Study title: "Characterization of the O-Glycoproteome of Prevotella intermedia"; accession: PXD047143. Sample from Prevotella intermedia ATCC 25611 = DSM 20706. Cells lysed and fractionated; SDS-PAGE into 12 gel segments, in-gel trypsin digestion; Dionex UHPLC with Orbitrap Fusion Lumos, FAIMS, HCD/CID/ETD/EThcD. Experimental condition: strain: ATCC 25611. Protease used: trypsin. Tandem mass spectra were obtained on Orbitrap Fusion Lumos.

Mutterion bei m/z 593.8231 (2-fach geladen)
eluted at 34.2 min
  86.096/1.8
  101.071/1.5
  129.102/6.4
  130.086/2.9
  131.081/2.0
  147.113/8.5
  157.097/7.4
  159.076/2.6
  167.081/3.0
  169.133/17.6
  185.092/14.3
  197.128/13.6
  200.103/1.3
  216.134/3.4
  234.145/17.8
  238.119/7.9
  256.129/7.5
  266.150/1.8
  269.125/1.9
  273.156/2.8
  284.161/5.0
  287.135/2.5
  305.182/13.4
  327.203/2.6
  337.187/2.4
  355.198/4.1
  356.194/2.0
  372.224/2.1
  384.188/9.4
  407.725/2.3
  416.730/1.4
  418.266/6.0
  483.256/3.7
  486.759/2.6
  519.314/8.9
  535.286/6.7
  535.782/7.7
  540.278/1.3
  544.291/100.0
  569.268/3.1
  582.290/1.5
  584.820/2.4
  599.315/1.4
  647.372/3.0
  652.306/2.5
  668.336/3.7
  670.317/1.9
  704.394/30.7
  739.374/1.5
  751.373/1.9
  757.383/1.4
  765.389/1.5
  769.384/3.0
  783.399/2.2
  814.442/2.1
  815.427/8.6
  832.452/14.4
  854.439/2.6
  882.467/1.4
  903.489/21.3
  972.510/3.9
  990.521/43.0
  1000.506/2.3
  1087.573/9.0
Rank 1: VPSAQGQTLASK
How sure: almost certain, 99%
Modified residues: none
Molecular formula: C50H87N15O18
Calculated mass: 1185.6354 Da
Mass error: -3.1 ppm
Cleavages seen: 11 of 11
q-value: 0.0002
Neutral mass: 1185.632 Da
Peptide ends: one end was not made by the enzyme
Assignments:
86.096 imm(L/I)
101.071 imm(Q)
129.102 y(1)-H2O
130.086 y(1)-NH3
131.081 int SA-CO
147.113 y(1)
157.097 int PS-CO
159.076 int SA
167.081 int PS-H2O
169.133 a(2)
185.092 int PS
197.128 b(2)
200.103 int AQ
216.134 y(2)-H2O
234.145 y(2)
238.119 int PSA-H2O
256.129 int PSA
266.150 b(3)-H2O
269.125 int SAQ-H2O
284.161 b(3)
287.135 int SAQ
305.182 y(3)
327.203 a(4)
337.187 b(4)-H2O
355.198 b(4)
384.188 int PSAQ
407.725 y(8)-H2O++
416.730 y(8)++
418.266 y(4)
483.256 b(5)
486.759 y(10)-H2O++
519.314 y(5)
535.286 y(11)-H2O++
535.782 y(11)-NH3++
540.278 b(6)
544.291 y(11)++
569.268 int PSAQGQ
584.820 prec-H2O++
647.372 y(6)
668.336 b(7)
704.394 y(7)
751.373 b(8)-H2O
769.384 b(8)
814.442 y(8)-H2O
815.427 y(8)-NH3
832.452 y(8)
882.467 b(9)
903.489 y(9)
972.510 y(10)-H2O
990.521 y(10)
1087.573 y(11)